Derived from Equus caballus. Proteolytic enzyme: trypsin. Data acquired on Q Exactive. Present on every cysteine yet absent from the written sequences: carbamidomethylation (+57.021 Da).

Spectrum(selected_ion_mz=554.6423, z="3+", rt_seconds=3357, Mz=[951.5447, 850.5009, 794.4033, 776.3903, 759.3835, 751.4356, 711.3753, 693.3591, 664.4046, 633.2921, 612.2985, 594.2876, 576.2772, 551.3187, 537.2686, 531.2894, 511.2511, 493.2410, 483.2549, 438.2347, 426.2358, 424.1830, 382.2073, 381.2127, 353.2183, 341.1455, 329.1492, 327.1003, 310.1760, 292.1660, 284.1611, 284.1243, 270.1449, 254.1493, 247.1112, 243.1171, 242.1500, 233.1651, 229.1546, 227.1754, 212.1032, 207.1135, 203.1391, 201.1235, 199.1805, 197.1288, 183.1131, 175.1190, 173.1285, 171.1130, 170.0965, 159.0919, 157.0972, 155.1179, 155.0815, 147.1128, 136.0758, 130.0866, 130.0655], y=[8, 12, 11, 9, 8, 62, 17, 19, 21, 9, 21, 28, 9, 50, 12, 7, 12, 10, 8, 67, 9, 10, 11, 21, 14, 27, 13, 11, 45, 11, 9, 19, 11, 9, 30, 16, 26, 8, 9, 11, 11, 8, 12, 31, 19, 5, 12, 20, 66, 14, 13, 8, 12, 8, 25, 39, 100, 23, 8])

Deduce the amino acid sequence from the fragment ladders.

Precursor m/z = 554.6423, charge = 3+, neutral mass = 1660.905 Da.

Take water plus a proton (19.018) as the start and read the y series from the C-terminus:
y1 147.1128: +128.0950 = K
y2 310.1760: +163.0632 = Y
y3 381.2127: +71.0367 = A
y4 438.2347: +57.0220 = G
y5 551.3187: +113.0840 = L/I
y6 664.4046: +113.0859 = L/I
y7 751.4356: +87.0310 = S
y8 850.5009: +99.0653 = V
y9 951.5447: +101.0438 = T
The last y ion falls 710.37 short of MH+, which corresponds to a gap of unknown composition

Beginning at a proton (1.007), read the b ions from the N-terminus:
b2 155.0815: +154.0742 = possibly G + P
b3 212.1032: +57.0217 = G
b4 341.1455: +129.0423 = E
b6 511.2511: +170.1056 = possibly A + V, or G + L/I
b7 612.2985: +101.0474 = T

Joining the ladders at b 612.2985 and y 951.5447: 99.08 = V

What the steps support is [154.0742 Da]GE[170.1056 Da]TVTVSLLGAYK; they leave the rest open. Read L as L or I.

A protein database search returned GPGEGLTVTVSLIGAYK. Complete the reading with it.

GP accounts for the 154.0742 gap (calc. 154.074).
GL accounts for the 170.1056 gap (calc. 170.106).
The peptide's calculated mass is 1660.904 Da.

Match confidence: 0.99
Labelled peaks:
ion	m/z
imm(Y)	136.08
y(4)	438.23
TV-CO internal	173.13
y(7)	751.44
y(5)	551.32
y(2)	310.18
y(1)	147.11
TV internal	201.12
b(7)-H2O	594.29
b(4)	341.15
IGA internal	242.15
b(2)	155.08
y(1)-NH3	130.09
b(7)	612.30
y(3)	381.21
y(6)	664.40
LI-CO internal	199.18
PGE internal	284.12
b(8)-H2O	693.36
GL internal	171.11
TV-H2O internal	183.11
b(6)	511.25
y(8)	850.50
b(9)-H2O	794.40
b(3)	212.10
LI internal	227.18
y(2)-H2O	292.17
b(6)-H2O	493.24
a(6)	483.25
y(9)	951.54